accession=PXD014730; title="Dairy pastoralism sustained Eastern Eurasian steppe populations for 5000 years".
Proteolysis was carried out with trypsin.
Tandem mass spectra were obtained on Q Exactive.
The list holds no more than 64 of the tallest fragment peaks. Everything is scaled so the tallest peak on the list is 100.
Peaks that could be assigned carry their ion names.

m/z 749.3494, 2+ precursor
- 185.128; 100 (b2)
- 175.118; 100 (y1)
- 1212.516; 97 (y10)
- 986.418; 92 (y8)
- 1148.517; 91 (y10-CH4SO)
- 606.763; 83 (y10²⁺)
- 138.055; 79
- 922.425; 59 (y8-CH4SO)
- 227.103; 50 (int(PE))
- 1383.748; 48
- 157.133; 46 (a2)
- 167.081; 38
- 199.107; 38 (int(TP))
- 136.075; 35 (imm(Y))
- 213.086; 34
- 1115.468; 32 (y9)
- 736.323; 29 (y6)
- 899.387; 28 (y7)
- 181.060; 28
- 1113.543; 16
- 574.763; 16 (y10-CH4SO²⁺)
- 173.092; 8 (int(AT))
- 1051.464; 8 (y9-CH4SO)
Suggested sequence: IATPESYADM[+15.9949]LDR (likely, 65%) or IATPESYADM[+15.9949]IDR (long shot, 35%)
Mass alone cannot separate the I and L versions.
Observed mass: 1496.684 Da